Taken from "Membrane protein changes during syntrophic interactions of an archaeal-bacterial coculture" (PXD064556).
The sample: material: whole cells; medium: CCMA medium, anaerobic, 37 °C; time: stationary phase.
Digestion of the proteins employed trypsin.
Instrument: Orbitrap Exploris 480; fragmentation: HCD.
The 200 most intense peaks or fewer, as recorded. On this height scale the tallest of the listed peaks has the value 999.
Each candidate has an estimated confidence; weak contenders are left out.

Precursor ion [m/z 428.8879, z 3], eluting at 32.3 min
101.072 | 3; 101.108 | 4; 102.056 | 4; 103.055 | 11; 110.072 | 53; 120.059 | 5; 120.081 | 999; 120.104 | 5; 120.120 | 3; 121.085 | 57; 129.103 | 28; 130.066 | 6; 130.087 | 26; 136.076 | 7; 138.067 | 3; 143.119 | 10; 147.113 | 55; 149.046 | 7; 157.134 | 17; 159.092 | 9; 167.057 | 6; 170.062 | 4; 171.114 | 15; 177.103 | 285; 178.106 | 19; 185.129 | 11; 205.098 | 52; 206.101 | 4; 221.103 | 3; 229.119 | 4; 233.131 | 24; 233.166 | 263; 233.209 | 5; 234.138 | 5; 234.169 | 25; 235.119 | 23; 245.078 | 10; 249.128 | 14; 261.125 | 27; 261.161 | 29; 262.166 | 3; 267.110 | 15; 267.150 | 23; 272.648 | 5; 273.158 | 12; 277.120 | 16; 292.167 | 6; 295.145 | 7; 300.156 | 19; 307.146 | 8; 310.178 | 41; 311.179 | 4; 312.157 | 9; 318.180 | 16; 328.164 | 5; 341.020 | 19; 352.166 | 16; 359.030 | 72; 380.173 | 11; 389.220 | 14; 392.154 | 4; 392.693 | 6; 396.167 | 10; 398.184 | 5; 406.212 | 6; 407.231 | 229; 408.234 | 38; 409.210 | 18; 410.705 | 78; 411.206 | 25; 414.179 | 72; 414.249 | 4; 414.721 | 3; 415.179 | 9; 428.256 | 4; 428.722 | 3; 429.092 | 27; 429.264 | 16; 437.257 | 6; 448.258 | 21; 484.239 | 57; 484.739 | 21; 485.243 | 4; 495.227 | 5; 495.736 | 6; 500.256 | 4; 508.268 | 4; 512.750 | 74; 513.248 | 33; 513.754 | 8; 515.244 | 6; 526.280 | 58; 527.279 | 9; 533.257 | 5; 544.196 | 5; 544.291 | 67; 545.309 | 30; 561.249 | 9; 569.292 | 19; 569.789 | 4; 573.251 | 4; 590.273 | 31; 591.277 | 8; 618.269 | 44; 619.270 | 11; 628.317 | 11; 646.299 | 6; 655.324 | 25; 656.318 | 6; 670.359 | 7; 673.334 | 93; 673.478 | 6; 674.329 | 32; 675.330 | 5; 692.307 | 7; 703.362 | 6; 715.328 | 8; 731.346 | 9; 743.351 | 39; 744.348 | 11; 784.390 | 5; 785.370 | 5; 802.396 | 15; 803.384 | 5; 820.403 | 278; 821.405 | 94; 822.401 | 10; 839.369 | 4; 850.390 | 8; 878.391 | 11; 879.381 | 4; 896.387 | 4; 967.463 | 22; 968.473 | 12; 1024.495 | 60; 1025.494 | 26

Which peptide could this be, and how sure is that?
1. FLGFFEHPYK [firm]

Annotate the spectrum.
101.108 [imm K], 102.056 [imm E], 110.072 [imm H], 120.081 [imm F], 121.085 [imm F isotope], 129.103 [y1-H2O], 130.087 [y1-NH3], 136.076 [imm Y], 143.119 [LG-CO internal], 147.113 [y1], 171.114 [LG internal], 177.103 [GF-CO internal], 178.106 [GF-CO internal isotope], 205.098 [GF internal], 206.101 [GF internal isotope], 233.131 [PY-CO internal], 233.166 [a2], 234.169 [a2 isotope], 235.119 [HP internal], 261.125 [PY internal], 261.161 [b2], 262.166 [b2 isotope], 267.110 [EH internal], 267.150 [FF-CO internal], 272.648 [y4++], 277.120 [FE internal], 292.167 [y2-H2O], 295.145 [FF internal], 310.178 [y2], 311.179 [y2 isotope], 318.180 [b3], 328.164 [y5-H2O++], 352.166 [GFF internal], 389.220 [y3-H2O], 396.167 [FEH-H2O internal], 398.184 [HPY internal], 407.231 [y3], 408.234 [y3 isotope], 410.705 [y6++], 411.206 [y6++ isotope], 414.179 [FEH internal], 415.179 [FEH internal isotope], 484.239 [y7++], 484.739 [y7++ isotope], 485.243 [y7++ 2nd isotope], 512.750 [y8++], 513.248 [y8++ isotope], 513.754 [y8++ 2nd isotope], 526.280 [y4-H2O], 527.279 [y4-H2O isotope], 544.291 [y4], 561.249 [FFEH internal], 569.292 [y9++], 569.789 [y9++ isotope], 655.324 [y5-H2O], 673.334 [y5], 802.396 [y6-H2O], 803.384 [y6-NH3], 820.403 [y6], 821.405 [y6 isotope], 822.401 [y6 2nd isotope], 967.463 [y7], 968.473 [y7 isotope], 1024.495 [y8], 1025.494 [y8 isotope]

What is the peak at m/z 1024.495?
The peak at m/z 1024.495 is y8: the last 8 residues (GFFEHPYK), charge 1+.